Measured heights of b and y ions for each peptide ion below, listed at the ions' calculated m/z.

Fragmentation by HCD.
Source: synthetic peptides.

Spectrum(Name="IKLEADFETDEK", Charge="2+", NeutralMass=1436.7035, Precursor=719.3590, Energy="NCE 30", msms=[
    (1196.532, 1000, "y10"),
    (662.817, 530, "y11(2+)"),
    (1083.448, 460, "y9"),
    (954.405, 350, "y8"),
    (242.186, 330, "b2"),
    (768.341, 190, "y6"),
    (276.155, 170, "y2"),
    (355.270, 150, "b3"),
    (492.230, 150, "y4"),
    (883.368, 150, "y7"),
    (1162.563, 100, "b10"),
    (147.113, 80, "y1"),
    (621.273, 80, "y5"),
    (391.182, 50, "y3"),
    (484.313, 40, "b4"),
    (670.377, 40, "b6"),
    (946.488, 30, "b8"),
    (1291.605, 30, "b11"),
    (1324.627, 30, "y11"),
    (555.350, 20, "b5")
])

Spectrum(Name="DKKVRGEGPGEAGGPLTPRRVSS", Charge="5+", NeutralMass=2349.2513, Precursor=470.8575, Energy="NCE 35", msms=[
    (563.820, 1000, "y11(2+)"),
    (512.780, 390, "b10(2+)"),
    (577.302, 370, "b11(2+)"),
    (599.339, 360, "y12(2+)"),
    (506.799, 310, "y9(2+)"),
    (435.743, 230, "b8(2+)"),
    (535.309, 220, "y10(2+)"),
    (513.274, 210, "y16(3+)"),
    (338.201, 170, "y9(3+)"),
    (458.272, 120, "y8(2+)"),
    (106.050, 50, "y1"),
    (385.204, 40, "b11(3+)"),
    (401.730, 40, "y7(2+)"),
    (484.270, 40, "b9(2+)"),
    (244.129, 30, "b2"),
    (357.209, 30, "y10(3+)"),
    (692.371, 30, "y14(2+)"),
    (342.189, 20, "b10(3+)"),
    (351.206, 20, "y6(2+)"),
    (612.820, 20, "b12(2+)"),
    (663.860, 20, "y13(2+)"),
    (323.182, 10, "b9(3+)"),
    (376.216, 10, "y11(3+)"),
    (408.883, 10, "b12(3+)"),
    (870.479, 10, "b8")
])

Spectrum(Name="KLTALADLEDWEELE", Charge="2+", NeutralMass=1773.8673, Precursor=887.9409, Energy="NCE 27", msms=[
    (261.145, 1000, "y2"),
    (757.872, 560, "b13(2+)"),
    (1070.573, 510, "b10"),
    (693.351, 460, "b12(2+)"),
    (148.060, 400, "y1"),
    (1256.652, 340, "b11"),
    (527.355, 330, "b5"),
    (598.392, 300, "b6"),
    (955.546, 290, "b9"),
    (1385.695, 240, "b12"),
    (713.419, 220, "b7"),
    (826.503, 220, "b8"),
    (628.830, 200, "b11(2+)"),
    (1514.737, 160, "b13"),
    (390.187, 150, "y3"),
    (414.271, 120, "b4"),
    (814.414, 90, "b14(2+)"),
    (343.234, 80, "b3"),
    (519.230, 70, "y4"),
    (242.186, 60, "b2"),
    (535.790, 50, "b10(2+)"),
    (705.309, 40, "y5"),
    (357.213, 30, "b7(2+)"),
    (820.336, 20, "y6"),
    (949.379, 20, "y7"),
    (478.277, 10, "b9(2+)"),
    (1062.463, 10, "y8")
])

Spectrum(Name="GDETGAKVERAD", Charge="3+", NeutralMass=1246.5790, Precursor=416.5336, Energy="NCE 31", msms=[
    (473.751, 1000, "y9(2+)"),
    (423.227, 710, "y8(2+)"),
    (589.294, 680, "y5"),
    (490.226, 440, "y4"),
    (538.273, 430, "y10(2+)"),
    (173.056, 310, "b2"),
    (359.198, 260, "y6(2+)"),
    (717.389, 240, "y6"),
    (394.717, 120, "y7(2+)"),
    (361.183, 110, "y3"),
    (845.448, 100, "y8"),
    (595.786, 90, "y11(2+)"),
    (788.426, 60, "y7"),
    (302.098, 40, "b3"),
    (205.082, 30, "y2"),
    (134.045, 20, "y1"),
    (295.151, 20, "y5(2+)"),
    (403.146, 20, "b4"),
    (946.495, 10, "y9")
])

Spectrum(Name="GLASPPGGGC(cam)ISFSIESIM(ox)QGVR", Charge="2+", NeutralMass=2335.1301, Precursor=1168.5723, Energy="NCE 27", msms=[
    (1004.485, 1000, "y19(2+)"),
    (1048.001, 100, "y20(2+)"),
    (1369.678, 60, "y12"),
    (955.959, 50, "y18(2+)"),
    (935.461, 40, "y8"),
    (1135.578, 40, "y10"),
    (1910.910, 40, "y18"),
    (329.182, 30, "b4"),
    (806.419, 30, "y7"),
    (171.113, 20, "b2"),
    (175.119, 20, "y1"),
    (242.150, 20, "b3"),
    (426.235, 20, "b5"),
    (459.267, 20, "y4"),
    (606.303, 20, "y5"),
    (967.467, 20, "b11"),
    (1282.646, 20, "y11"),
    (1482.762, 20, "y13"),
    (719.387, 10, "y6"),
    (854.383, 10, "b10"),
    (1201.567, 10, "b13"),
    (1642.793, 10, "y14"),
    (1699.814, 10, "y15")
])

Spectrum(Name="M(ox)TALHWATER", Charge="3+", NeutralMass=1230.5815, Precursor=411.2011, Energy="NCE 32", msms=[
    (662.326, 1000, "y5"),
    (400.196, 730, "y6(2+)"),
    (476.246, 670, "y4"),
    (405.209, 340, "y3"),
    (175.119, 240, "y1"),
    (492.257, 200, "y8(2+)"),
    (799.385, 180, "y6"),
    (456.738, 150, "y7(2+)"),
    (304.162, 90, "y2"),
    (433.212, 80, "b4"),
    (249.090, 60, "b2"),
    (542.780, 30, "y9(2+)"),
    (203.108, 20, "y3(2+)"),
    (320.127, 20, "b3"),
    (331.666, 20, "y5(2+)"),
    (570.270, 20, "b5"),
    (912.469, 20, "y7")
])

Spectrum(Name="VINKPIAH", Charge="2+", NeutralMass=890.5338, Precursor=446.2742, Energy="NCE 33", msms=[
    (156.077, 1000, "y1"),
    (437.251, 900, "y4"),
    (679.389, 520, "y6"),
    (227.114, 370, "y2"),
    (340.198, 220, "y3"),
    (213.160, 180, "b2"),
    (396.740, 160, "y7(2+)"),
    (565.346, 160, "y5"),
    (792.473, 110, "y7"),
    (327.203, 40, "b3"),
    (736.472, 40, "b7"),
    (283.176, 10, "y5(2+)")
])